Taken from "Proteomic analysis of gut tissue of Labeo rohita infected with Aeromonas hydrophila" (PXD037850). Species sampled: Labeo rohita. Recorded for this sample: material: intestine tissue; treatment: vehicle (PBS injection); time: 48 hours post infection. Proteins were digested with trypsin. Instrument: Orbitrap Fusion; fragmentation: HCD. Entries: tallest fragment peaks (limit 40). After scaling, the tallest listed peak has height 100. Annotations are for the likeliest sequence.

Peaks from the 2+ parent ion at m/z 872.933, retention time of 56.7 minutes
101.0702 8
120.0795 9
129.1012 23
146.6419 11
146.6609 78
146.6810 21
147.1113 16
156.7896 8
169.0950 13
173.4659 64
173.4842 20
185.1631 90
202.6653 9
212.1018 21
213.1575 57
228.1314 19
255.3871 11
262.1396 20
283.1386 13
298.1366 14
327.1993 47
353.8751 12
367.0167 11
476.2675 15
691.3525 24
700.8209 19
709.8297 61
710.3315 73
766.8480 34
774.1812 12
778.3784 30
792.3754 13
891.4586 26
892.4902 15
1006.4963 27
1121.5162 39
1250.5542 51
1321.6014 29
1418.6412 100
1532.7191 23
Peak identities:
147.11 → y1 +K
262.14 → y2 +D
476.27 → y4 +TI
691.35 → y6 +SQ
778.38 → y7 +S
891.46 → y8 +L
1006.50 → y9 +D
1121.52 → y10 +D
1250.55 → y11 +E
1321.60 → y12 +A
1418.64 → y13 +P
709.83 → y13^2
766.85 → y14^2 +N
213.16 → b2 +VI
327.20 → b3 +N
129.10 → y1-18
700.82 → y13-18^2
185.16 → a2
169.10 → internal PA
212.10 → internal NP
228.13 → internal IN
283.14 → internal NPA
298.14 → internal PAE
101.07 → imm(Q)
710.33 → y13^2 isotope
Candidate peptides:
- VINPAEDDLSSQTIDK (near certain)
Elemental formula: C73H121N19O30; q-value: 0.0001; Observed mass: 1743.851 Da